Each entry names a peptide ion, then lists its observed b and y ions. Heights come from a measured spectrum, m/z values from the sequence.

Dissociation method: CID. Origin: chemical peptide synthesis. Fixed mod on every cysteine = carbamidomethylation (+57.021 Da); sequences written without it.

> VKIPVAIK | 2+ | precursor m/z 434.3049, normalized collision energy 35
147.113 1 y1
228.171 29 b2
260.197 1 y2
264.181 1 y5(2+)
269.192 1 b5(2+)
304.710 1 b6(2+)
320.723 1 y6(2+)
331.234 1 y3
341.255 23 b3
361.252 1 b7(2+)
384.771 21 y7(2+)
430.302 1 y4
527.355 71 y5
537.376 1 b5
608.413 1 b6
640.439 100 y6
721.497 5 b7
768.534 2 y7

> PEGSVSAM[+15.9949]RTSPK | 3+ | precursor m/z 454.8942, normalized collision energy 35
147.113 1 y1
166.102 1 y3(2+)
216.626 1 y4(2+)
227.103 20 b2
244.166 5 y2
284.124 3 b3
331.198 1 y3
368.195 1 y6(2+)
371.156 1 b4
403.713 1 y7(2+)
432.245 1 y4
447.229 7 y8(2+)
466.219 1 b9(2+)
470.225 2 b5
496.763 6 y9(2+)
516.743 2 b10(2+)
540.279 7 y10(2+)
557.257 1 b6
560.259 10 b11(2+)
568.790 100 y11(2+)
588.346 1 y5
608.785 2 b12(2+)
628.294 1 b7
633.311 73 y12(2+)
735.382 1 y6
775.329 1 b8
806.419 1 y7
893.451 4 y8
931.430 1 b9
992.519 1 y9
1032.478 1 b10
1119.510 1 b11

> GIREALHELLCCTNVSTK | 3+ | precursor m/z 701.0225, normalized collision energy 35
248.160 2 y2
264.150 1 b5(2+)
320.692 1 b6(2+)
325.179 1 y6(2+)
327.214 1 b3
335.193 11 y3
389.222 30 b7(2+)
405.195 2 y7(2+)
434.261 4 y4
453.743 100 b8(2+)
456.257 4 b4
485.210 8 y8(2+)
510.285 79 b9(2+)
527.294 8 b5
541.752 5 y9(2+)
548.304 9 y5
566.827 64 b10(2+)
598.294 5 y10(2+)
640.378 24 b6
646.843 16 b11(2+)
649.352 15 y6
662.815 7 y11(2+)
726.858 8 b12(2+)
731.345 14 y12(2+)
777.382 24 b13(2+)
777.437 24 b7
787.887 3 y13(2+)
809.382 30 y7
823.405 7 y14(2+)
834.403 24 b14(2+)
883.937 38 b15(2+)
906.479 9 b8
927.453 14 b16(2+)
969.413 79 y8
977.977 6 b17(2+)
1019.563 5 b9
1022.519 1 y17(2+)
1082.497 37 y9
1132.647 7 b10
1195.581 16 y10
1292.678 1 b11
1324.624 6 y11
1553.756 1 b13
1574.766 1 y13
1667.799 1 b14

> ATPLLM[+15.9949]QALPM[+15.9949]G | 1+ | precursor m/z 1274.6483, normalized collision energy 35
433.212 1 y4
496.313 1 b5
504.249 1 y5
632.307 2 y6
643.348 1 b6
771.407 3 b7
779.343 1 y7
842.444 12 b8
892.427 2 y8
955.528 100 b9
1005.511 1 y9
1052.581 1 b10
1102.563 16 y10
1199.616 10 b11
1203.611 1 y11

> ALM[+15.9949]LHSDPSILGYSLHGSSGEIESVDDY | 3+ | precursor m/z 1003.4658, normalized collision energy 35
297.108 5 y2
332.164 1 b3
335.173 1 b6(2+)
392.687 1 b7(2+)
412.135 41 y3
441.213 2 b8(2+)
445.248 3 b4
484.729 4 b9(2+)
511.203 25 y4
541.271 9 b10(2+)
582.307 4 b5
598.235 79 y5
626.324 13 b12(2+)
669.339 3 b6
697.789 2 y13(2+)
707.855 14 b13(2+)
727.278 84 y6
751.371 11 b14(2+)
754.331 14 y14(2+)
784.366 41 b7
797.847 8 y15(2+)
807.913 9 b15(2+)
840.362 65 y7
876.443 54 b16(2+)
904.954 30 b17(2+)
907.889 16 y17(2+)
948.470 100 b18(2+)
964.431 26 y18(2+)
968.451 26 b9
969.405 14 y8
991.986 76 b19(2+)
1020.973 25 y19(2+)
1026.426 13 y9
1064.490 5 y20(2+)
1081.535 19 b10
1113.458 56 y10
1170.529 4 y22(2+)
1194.619 19 b11
1200.490 4 y11
1214.045 5 y23(2+)
1251.640 11 b12
1257.512 15 y12
1339.117 2 y25(2+)
1394.571 8 y13
1414.158 12 b27(2+)
1414.703 62 b13
1469.177 1 y27(2+)
1501.736 1 b14
1507.655 5 y14
1594.687 9 y15
1614.820 1 b15
1751.879 1 b16
1757.750 2 y16
1814.771 6 y17
1927.856 1 y18

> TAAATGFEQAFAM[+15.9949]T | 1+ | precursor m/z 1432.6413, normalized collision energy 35
473.235 1 b6
485.206 2 y4
556.244 2 y5
620.304 2 b7
684.302 11 y6
749.346 8 b8
813.345 8 y7
877.405 18 b9
948.442 45 b10
960.413 6 y8
1017.435 15 y9
1095.510 57 b11
1118.482 14 y10
1166.548 56 b12
1189.519 23 y11
1260.557 24 y12
1313.583 100 b13
1331.594 3 y13

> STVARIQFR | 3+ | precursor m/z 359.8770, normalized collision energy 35
175.119 5 y1
189.087 11 b2
225.627 1 y3(2+)
258.150 1 b5(2+)
282.169 1 y4(2+)
288.155 1 b3
314.692 1 b6(2+)
322.187 1 y2
360.219 1 y5(2+)
378.722 1 b7(2+)
395.738 28 y6(2+)
445.272 100 y7(2+)
450.246 1 y3
452.256 1 b8(2+)
495.796 2 y8(2+)
515.294 1 b5
563.330 1 y4
628.378 1 b6
719.431 1 y5
756.436 1 b7
790.468 1 y6

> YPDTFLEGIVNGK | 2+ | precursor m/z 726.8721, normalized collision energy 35
204.134 1 y2
261.123 4 b2
294.179 1 y6(2+)
318.177 18 y3
376.150 11 b3
415.243 2 y8(2+)
417.246 27 y4
477.198 10 b4
530.330 8 y5
539.301 1 y10(2+)
587.351 54 y6
624.266 23 b5
645.340 63 y12(2+)
716.394 79 y7
737.350 10 b6
829.478 100 y8
866.393 16 b7
923.415 6 b8
976.546 43 y9
1036.499 19 b9
1077.594 24 y10
1135.567 11 b10
1192.621 31 y11
1249.610 5 b11
1289.674 7 y12
1306.631 2 b12